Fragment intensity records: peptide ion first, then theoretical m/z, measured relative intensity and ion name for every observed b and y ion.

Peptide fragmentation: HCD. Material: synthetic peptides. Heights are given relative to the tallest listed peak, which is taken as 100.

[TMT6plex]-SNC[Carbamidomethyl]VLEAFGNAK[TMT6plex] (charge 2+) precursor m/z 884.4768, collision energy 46
317.202 40 b1
376.276 42 y1
431.245 49 b2
447.313 19 y2
561.356 7 y3
591.276 100 b3
618.377 15 y4
690.344 57 b4
765.446 7 y5
803.428 33 b5
836.483 7 y6
932.471 29 b6
965.525 3 y7
1003.508 8 b7

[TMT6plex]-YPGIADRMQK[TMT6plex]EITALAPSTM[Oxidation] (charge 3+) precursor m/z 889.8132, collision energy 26
267.101 10 y2
393.234 20 b1
451.186 100 y4
522.223 20 y5
1017.066 10 b14²⁺
1073.608 30 b15²⁺
1109.127 90 b16²⁺
1138.103 10 y19²⁺

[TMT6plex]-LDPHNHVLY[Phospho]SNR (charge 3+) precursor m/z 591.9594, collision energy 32
175.119 9 y1
346.700 3 b4²⁺
403.722 5 b5²⁺
458.281 100 b2
472.251 16 b6²⁺
484.721 7 y7²⁺
521.785 5 b7²⁺
541.743 7 y8²⁺
619.224 3 y4
658.798 75 y10²⁺
692.393 4 b4
732.308 17 y5
800.380 3 b11²⁺
806.436 5 b5
831.376 15 y6
968.435 6 y7
1082.478 5 y8